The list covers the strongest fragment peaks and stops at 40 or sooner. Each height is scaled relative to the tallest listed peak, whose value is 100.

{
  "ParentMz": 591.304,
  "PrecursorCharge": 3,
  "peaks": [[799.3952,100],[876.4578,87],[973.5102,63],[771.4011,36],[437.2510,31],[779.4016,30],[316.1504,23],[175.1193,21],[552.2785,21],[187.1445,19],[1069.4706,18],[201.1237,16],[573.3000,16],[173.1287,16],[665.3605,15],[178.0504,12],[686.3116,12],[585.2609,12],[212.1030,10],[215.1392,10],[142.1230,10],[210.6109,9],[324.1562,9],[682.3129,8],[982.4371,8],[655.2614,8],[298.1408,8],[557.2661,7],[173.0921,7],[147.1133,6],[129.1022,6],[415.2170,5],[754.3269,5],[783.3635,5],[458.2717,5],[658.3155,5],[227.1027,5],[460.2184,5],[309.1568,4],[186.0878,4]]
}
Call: ITSRDPEPPNIDYVR
Assignment confidence: 0.99
Not ruled out: none
Modified residues: none
Theoretical neutral mass: 1770.8901 Da
Source protein: Uncharacterized oxidoreductase YrbE (yrbE, O05389)
Species: Bacillus subtilis
Order not fixed by the main ion series: I1-T2, S3-R4, P6-E7, Y13-V14
Fragment annotation: [(175.1193, "y1"), (187.1445, "a2"), (212.1030, "internal-PN"), (215.1392, "b2"), (227.1027, "internal-PE"), (309.1568, "internal-PPN"), (324.1562, "internal-PEP"), (437.2510, "y3"), (458.2717, "b4"), (460.2184, "internal-TSRD"), (552.2785, "y4"), (573.3000, "b5"), (665.3605, "y5"), (771.4011, "a7"), (779.4016, "y6"), (799.3952, "b7"), (876.4578, "y7"), (973.5102, "y8")]

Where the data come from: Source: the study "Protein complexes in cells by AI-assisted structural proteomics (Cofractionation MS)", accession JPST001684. Material from Bacillus subtilis subsp. subtilis str. 168 was analysed. Sample conditions: strain: 168. The proteins underwent trypsin digestion. Instrument = Q Exactive.